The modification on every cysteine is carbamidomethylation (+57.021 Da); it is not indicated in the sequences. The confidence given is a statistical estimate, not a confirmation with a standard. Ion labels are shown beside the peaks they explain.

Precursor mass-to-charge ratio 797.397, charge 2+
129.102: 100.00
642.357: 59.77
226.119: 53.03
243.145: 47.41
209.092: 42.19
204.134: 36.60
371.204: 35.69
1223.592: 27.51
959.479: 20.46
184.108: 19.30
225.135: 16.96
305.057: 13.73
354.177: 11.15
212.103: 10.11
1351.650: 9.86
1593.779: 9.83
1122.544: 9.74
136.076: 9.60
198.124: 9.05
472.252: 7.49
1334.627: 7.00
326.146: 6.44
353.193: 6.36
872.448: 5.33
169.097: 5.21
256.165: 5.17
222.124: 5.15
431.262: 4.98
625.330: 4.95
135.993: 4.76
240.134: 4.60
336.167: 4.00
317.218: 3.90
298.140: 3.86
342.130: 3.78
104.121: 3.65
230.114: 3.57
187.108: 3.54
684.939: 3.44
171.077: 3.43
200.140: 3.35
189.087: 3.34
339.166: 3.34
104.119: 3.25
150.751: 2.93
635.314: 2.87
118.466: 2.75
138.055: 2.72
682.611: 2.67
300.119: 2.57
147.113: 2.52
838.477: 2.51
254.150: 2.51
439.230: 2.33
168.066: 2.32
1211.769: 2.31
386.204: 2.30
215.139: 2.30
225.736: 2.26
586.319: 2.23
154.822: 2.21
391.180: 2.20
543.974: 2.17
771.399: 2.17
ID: no confident match
Measured neutral mass: 1592.779 Da

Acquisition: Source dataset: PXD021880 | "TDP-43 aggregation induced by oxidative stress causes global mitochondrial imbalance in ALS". The sample analysed here came from Mus musculus. Peptides were produced with trypsin as the protease. The mass spectrometer used for acquisition was Q Exactive HF. Where isotope peaks gave a fragment's charge, it was converted to its singly charged m/z.